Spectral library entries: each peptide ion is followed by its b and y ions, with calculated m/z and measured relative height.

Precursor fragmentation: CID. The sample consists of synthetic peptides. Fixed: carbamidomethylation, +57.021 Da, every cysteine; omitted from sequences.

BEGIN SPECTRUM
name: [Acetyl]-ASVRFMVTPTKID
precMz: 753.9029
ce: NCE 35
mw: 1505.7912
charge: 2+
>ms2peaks
687.38=1.000 [b12++]
934.48=0.870 [b8]
833.43=0.430 [b7]
1132.58=0.280 [b10]
573.32=0.210 [y5]
1260.68=0.150 [b11]
674.37=0.140 [y6]
734.37=0.090 [b6]
375.22=0.040 [y3]
456.26=0.030 [b4]
697.38=0.030 [y12++]
516.27=0.020 [b9++]
603.32=0.020 [b5]
1051.55=0.020 [y9]
247.13=0.010 [y2]
476.27=0.010 [y4]
604.33=0.010 [y10++]
630.84=0.010 [b11++]
773.44=0.010 [y7]
END SPECTRUM

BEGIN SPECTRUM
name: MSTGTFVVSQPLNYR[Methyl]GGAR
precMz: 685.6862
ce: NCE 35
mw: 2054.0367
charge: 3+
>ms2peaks
715.90=1.000 [y13++]
666.36=0.990 [y12++]
918.99=0.870 [y17++]
789.43=0.770 [y14++]
616.83=0.580 [y11++]
962.51=0.480 [y18++]
868.47=0.400 [y16++]
910.43=0.370 [b9]
839.95=0.340 [y15++]
509.28=0.320 [y9++]
573.31=0.260 [y10++]
920.51=0.200 [y8]
625.27=0.130 [b6]
478.20=0.100 [b5]
460.76=0.090 [y8++]
905.45=0.090 [b17++]
724.33=0.080 [b7]
823.40=0.060 [b8]
848.43=0.060 [b15++]
347.19=0.050 [y6++]
530.32=0.040 [y5]
876.94=0.040 [b16++]
940.97=0.040 [b18++]
219.08=0.030 [b2]
246.16=0.030 [y2]
377.15=0.030 [b4]
807.42=0.030 [y7]
303.18=0.020 [y3]
320.13=0.020 [b3]
360.20=0.020 [y4]
693.38=0.020 [y6]
404.21=0.010 [y7++]
1017.56=0.010 [y9]
END SPECTRUM

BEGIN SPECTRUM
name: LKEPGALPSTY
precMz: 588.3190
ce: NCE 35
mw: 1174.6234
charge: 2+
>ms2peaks
709.42=1.000 [b7]
467.21=0.960 [y4]
580.30=0.480 [y5]
497.78=0.410 [b10++]
805.41=0.350 [y8]
934.45=0.270 [y9]
371.23=0.250 [b3]
596.34=0.190 [b6]
468.28=0.170 [b4]
242.19=0.130 [b2]
893.51=0.130 [b9]
806.48=0.120 [b8]
994.56=0.110 [b10]
283.13=0.100 [y2]
182.08=0.070 [y1]
447.26=0.070 [b9++]
531.78=0.040 [y10++]
370.16=0.030 [y3]
403.74=0.020 [b8++]
525.30=0.020 [b5]
708.36=0.020 [y7]
1062.55=0.020 [y10]
END SPECTRUM